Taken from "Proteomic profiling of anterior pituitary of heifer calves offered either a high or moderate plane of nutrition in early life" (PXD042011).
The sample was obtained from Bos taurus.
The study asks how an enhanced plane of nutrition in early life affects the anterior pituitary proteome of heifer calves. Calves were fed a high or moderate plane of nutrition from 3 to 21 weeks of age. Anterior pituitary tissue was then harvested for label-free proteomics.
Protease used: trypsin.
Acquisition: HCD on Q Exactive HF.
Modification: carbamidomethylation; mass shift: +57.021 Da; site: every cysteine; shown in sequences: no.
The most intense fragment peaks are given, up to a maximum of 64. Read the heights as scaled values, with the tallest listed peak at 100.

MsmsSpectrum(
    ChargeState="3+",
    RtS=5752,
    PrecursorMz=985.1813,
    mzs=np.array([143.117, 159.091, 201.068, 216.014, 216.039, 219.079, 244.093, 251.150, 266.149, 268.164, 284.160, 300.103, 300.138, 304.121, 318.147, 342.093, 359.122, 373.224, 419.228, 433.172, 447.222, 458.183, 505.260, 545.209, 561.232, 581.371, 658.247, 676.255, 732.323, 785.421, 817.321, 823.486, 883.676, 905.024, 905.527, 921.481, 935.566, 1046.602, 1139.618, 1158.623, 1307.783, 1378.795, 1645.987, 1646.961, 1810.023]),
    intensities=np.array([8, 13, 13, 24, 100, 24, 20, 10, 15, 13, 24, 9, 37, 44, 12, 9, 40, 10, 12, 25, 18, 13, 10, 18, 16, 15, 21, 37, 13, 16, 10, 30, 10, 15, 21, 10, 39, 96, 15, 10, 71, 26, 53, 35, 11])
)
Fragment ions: 581.371 [y5] | 935.566 [y9] | 1307.783 [y12] | 1378.795 [y13] | 1645.987 [y16] | 823.486 [y16 2+] | 905.024 [y17 2+] | 1046.602 [y20 2+] | 1139.618 [y21 2+] | 219.079 [b2] | 318.147 [b3] | 433.172 [b4] | 561.232 [b5] | 676.255 [b6] | 201.068 [b2-H2O] | 300.138 [b3-H2O] | 658.247 [b6-H2O] | 244.093 [DQ internal] | 266.149 [PSV-H2O internal] | 268.164 [PVA internal] | 284.160 [PSV internal] | 373.224 [PFK internal] | 447.222 [PSVY internal] | 458.183 [VDQD internal] | 159.091 [immonium W] | 905.527 [y17 2+ isotope]
ID: MSVDQDWPSVYPVAAPFKPSAVPLPVR
Probability: 0.90
Mods: none
Elemental formula: C138H209N33O37S
Monoisotopic mass: 2952.5208 Da
Precursor error: +0.4 ppm
Explained intensity: 63%
Bond coverage: 12 of 26
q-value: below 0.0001
Protein: Small ribosomal subunit protein mS35 (MRPS35, Q2YDF6)
Protein's organism: Bos taurus
Precursor neutral mass: 2952.522 Da